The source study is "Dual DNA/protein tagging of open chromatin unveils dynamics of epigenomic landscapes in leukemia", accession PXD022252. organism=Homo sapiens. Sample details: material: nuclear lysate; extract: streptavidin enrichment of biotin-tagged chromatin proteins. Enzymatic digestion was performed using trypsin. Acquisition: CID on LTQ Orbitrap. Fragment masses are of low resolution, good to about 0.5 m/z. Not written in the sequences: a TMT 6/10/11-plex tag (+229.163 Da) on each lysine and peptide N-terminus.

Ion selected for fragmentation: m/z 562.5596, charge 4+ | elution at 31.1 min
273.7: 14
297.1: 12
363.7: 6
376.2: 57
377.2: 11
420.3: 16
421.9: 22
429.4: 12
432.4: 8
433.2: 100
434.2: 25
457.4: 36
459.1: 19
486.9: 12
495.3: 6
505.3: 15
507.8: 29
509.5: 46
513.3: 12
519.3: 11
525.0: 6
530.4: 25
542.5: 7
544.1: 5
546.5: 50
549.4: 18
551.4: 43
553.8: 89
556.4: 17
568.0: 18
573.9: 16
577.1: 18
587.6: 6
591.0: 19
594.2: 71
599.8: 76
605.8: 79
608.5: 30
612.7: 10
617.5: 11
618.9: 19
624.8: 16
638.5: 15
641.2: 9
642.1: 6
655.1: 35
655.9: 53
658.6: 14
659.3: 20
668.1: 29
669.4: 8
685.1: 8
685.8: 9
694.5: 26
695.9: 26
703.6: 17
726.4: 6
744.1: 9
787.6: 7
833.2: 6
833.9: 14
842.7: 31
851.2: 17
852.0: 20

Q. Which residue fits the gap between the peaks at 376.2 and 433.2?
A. A gap of 57.0 fits glycine (G), residue mass 57.0.

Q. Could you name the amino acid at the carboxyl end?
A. K = lysine.

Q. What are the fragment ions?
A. 376.2 = y1; 433.2 = y2; 546.5 = y3; 457.4 = y7(2+); 551.4 = y9(2+); 638.5 = y11(2+); 695.9 = y12(2+); 459.1 = b3; 556.4 = b4; 530.4 = b9(2+); 573.9 = b10(2+); 617.5 = b11(2+); 668.1 = b12(2+); 703.6 = b13(2+); 787.6 = b15(2+); 542.5 = y9-H2O(2+); 726.4 = b6-H2O; 608.5 = b11-H2O(2+); 842.7 = y6 or b16-H2O(2+); 377.2 = y1 M+1; 434.2 = y2 M+1

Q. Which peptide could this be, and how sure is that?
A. SAAPSTLDSSSTAPAQLGK (0.99)

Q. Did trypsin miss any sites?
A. None were missed.

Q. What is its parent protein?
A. Signal recognition particle receptor subunit beta (SRPRB, Q9Y5M8), residues 209 to 227.

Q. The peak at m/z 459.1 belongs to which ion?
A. The ion b3 gives the peak at m/z 459.1; it corresponds to the first 3 residues (SAA), charge 1+.

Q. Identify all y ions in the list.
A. y1, y2, y3, y7, y9, y11 and y12.